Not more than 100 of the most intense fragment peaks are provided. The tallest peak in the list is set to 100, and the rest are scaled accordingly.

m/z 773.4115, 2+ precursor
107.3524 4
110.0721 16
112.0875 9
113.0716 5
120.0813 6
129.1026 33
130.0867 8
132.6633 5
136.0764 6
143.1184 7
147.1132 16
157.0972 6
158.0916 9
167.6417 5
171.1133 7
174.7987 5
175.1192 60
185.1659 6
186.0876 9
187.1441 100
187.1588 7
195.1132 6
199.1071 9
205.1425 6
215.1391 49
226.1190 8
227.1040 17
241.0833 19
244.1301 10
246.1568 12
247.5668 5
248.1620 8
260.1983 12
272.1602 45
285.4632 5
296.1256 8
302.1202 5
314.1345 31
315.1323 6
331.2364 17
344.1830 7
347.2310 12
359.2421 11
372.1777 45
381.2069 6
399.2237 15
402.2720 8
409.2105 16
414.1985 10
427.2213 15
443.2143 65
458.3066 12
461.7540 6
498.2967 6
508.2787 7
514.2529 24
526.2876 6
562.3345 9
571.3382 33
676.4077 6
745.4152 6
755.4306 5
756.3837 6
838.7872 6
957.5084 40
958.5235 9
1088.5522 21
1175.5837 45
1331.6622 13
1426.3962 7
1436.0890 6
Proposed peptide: TLGVSMGQGQEVIAR
Certainty: secure, 99%
Mods: none
Calculated monoisotopic mass: 1544.7981 Da
Precursor error: +6.7 ppm
Matched intensity: 42%
Bond coverage: 9 of 14
Stretches of unproven order: T1-L2, G7-E11
What each peak is:
175.1192 → y1
246.1568 → y2
359.2421 → y3
458.3066 → y4
957.5084 → y9
1088.5522 → y10
1175.5837 → y11
1331.6622 → y13
215.1391 → b2
272.1602 → b3
158.0916 → y1-NH3
187.1441 → a2
226.1190 → int(GVS-H2O)
244.1301 → int(GVS)
315.1323 → int(GQE)
414.1985 → int(GQEV)
112.0875 → imm. R-NH3

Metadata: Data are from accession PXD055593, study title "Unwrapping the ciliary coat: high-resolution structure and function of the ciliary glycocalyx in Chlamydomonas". Organism(s): Chlamydomonas reinhardtii. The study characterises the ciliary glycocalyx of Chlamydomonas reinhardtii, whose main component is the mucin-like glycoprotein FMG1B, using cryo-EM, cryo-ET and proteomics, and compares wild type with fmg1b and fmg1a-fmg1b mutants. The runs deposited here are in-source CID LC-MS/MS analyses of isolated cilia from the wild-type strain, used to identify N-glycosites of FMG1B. Sample conditions: strain: M32; genotype: wild type; material: isolated cilia. Peptides were generated by digestion with trypsin. Spectra were recorded on Q Exactive HF using HCD fragmentation.